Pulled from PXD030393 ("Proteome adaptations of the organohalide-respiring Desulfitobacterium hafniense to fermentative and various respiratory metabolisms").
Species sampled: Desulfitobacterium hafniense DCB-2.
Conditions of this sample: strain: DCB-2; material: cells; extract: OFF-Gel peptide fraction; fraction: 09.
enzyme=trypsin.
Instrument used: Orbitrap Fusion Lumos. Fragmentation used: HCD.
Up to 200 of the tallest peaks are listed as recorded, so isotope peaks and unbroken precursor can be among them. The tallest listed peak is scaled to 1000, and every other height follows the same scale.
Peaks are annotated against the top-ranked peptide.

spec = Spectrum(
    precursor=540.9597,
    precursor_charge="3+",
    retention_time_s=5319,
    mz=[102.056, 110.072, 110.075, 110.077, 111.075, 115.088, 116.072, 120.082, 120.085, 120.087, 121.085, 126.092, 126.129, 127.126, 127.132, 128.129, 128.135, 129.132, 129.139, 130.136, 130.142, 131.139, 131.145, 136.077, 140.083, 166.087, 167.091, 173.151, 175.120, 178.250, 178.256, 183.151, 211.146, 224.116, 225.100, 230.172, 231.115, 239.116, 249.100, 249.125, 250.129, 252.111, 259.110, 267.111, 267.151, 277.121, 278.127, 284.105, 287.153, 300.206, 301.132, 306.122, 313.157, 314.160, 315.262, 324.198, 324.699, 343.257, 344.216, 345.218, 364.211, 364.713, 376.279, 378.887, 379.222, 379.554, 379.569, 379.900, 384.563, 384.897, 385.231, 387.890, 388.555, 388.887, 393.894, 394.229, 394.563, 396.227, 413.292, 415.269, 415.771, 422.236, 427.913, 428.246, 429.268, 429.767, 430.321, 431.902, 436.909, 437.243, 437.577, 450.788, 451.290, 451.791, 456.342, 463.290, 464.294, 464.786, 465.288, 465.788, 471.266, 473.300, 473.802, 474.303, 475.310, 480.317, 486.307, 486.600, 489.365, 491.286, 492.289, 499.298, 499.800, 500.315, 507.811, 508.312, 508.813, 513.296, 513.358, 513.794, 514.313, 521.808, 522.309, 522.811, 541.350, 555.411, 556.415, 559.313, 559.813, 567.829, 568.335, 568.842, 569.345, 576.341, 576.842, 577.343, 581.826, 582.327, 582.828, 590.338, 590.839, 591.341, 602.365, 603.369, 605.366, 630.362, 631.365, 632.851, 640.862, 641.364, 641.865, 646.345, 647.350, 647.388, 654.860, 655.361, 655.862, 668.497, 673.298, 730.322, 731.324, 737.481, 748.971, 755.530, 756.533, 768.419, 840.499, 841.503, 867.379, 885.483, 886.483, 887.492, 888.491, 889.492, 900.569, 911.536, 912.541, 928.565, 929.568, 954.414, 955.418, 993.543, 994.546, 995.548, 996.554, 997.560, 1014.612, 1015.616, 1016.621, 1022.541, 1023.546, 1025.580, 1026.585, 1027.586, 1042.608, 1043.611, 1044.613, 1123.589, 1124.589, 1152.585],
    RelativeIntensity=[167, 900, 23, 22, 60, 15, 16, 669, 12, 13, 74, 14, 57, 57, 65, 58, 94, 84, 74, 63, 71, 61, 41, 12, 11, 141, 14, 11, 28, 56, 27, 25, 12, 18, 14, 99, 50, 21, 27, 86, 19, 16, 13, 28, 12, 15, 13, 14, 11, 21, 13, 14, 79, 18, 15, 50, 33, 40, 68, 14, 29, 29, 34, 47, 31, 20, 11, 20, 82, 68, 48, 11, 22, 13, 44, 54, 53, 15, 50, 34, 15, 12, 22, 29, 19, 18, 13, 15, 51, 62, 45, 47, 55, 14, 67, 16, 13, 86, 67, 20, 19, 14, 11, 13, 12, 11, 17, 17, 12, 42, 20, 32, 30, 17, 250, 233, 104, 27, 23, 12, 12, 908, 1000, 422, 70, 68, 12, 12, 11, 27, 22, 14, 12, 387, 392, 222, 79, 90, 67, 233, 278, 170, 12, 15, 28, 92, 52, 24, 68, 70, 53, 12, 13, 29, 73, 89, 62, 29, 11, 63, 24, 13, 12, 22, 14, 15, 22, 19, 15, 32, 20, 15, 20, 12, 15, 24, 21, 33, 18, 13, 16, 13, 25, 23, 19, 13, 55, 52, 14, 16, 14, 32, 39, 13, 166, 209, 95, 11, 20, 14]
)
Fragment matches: 102.06 Imm-E, 110.07 Imm-H, 111.08 Imm-H+i, 120.08 Imm-F, 121.09 Imm-F+i, 126.13 tag reporter, 127.13 tag reporter, 127.13 tag reporter, 128.13 tag reporter, 128.14 tag reporter, 129.13 tag reporter, 129.14 tag reporter, 130.14 tag reporter, 130.14 tag reporter, 131.14 tag reporter, 131.15 tag reporter, 166.09 y1, 167.09 y1+i, 183.15 int PL-CO, 211.15 int PL, 224.12 int NH-CO, 230.17 intact tag, 239.12 int HE-CO, 249.10 int HE-H2O, 249.13 int EF-CO, 250.13 int EF-CO+i, 252.11 int NH, 259.11 int EF-H2O, 267.11 int HE, 277.12 int EF, 313.16 y2, 314.16 y2+i, 324.20 b3^2, 324.70 b3^2+i, 344.22 b1, 345.22 b1+i, 364.21 b4-NH3^2, 396.23 int PLAN, 429.27 b5^2, 429.77 b5^2+i, 463.29 a2, 464.79 b6^2, 465.29 b6^2+i, 465.79 b6^2+2i, 491.29 b2, 492.29 b2+i, 513.30 b7-NH3^2, 513.79 b7-NH3^2+i, 521.81 b7^2, 522.31 b7^2+i, 522.81 b7^2+2i, 581.83 b8-NH3^2, 582.33 b8-NH3^2+i, 582.83 b8-NH3^2+2i, 590.34 b8^2, 590.84 b8^2+i, 591.34 b8^2+2i, 630.36 b3-NH3, 631.37 b3-NH3+i, 646.35 b9-NH3^2, 647.39 b3, 654.86 b9^2, 655.36 b9^2+i, 655.86 b9^2+2i, 840.50 b5-NH3, 841.50 b5-NH3+i, 900.57 a6, 911.54 b6-NH3, 912.54 b6-NH3+i, 928.57 b6, 929.57 b6+i, 1014.61 a7, 1015.62 a7+i, 1016.62 a7+2i, 1025.58 b7-NH3, 1026.59 b7-NH3+i, 1027.59 b7-NH3+2i, 1042.61 b7, 1043.61 b7+i, 1044.61 b7+2i
Assignment: [TMT6plex]-NFRPLANHEFF
How sure: 99%
PTMs: a TMT 6/10/11-plex tag on the N-terminus | Molecular formula: C74[13C]4H110N19[15N]O18 | Theoretical neutral mass: 1619.8412 Da | Error: +9.9 ppm | Bond coverage: 9 of 10 | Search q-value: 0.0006 | From protein: DEAD/DEAH box helicase domain protein (Dhaf_3073, B8G035) | Residues: 373-383 | Precursor neutral mass: 1619.857 Da